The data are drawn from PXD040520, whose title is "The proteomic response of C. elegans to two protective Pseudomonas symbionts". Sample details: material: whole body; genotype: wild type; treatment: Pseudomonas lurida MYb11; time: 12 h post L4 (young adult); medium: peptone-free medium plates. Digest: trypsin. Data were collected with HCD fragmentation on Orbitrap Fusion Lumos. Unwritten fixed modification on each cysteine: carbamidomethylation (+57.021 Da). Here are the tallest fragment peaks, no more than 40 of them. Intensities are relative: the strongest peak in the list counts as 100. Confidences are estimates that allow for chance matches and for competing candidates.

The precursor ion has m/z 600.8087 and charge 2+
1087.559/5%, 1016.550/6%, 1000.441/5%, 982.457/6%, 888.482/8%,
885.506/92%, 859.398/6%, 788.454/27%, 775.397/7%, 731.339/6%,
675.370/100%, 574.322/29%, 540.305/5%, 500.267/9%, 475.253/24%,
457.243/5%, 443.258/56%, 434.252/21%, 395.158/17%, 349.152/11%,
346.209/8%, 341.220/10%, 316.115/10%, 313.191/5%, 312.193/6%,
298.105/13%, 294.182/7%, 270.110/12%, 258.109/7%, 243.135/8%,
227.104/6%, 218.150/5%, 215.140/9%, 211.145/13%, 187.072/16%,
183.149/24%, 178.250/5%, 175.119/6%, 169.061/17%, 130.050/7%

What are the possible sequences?
  EGEPLTVEQAK (confidence 99%)

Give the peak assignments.
218.150 → y2+
346.209 → y3+
475.253 → y4+
574.322 → y5+
675.370 → y6+
788.454 → y7+
885.506 → y8+
443.258 → y8++
187.072 → b2+
316.115 → b3+
457.243 → y4-H2O+
434.252 → y8-H2O++
169.061 → b2-H2O+
298.105 → b3-H2O+
395.158 → b4-H2O+
183.149 → int. PL-CO
211.145 → int. PL
215.140 → int. LT
227.104 → int. EP
258.109 → int. EQ
294.182 → int. PLT-H2O
312.193 → int. PLT
540.305 → int. PLTVE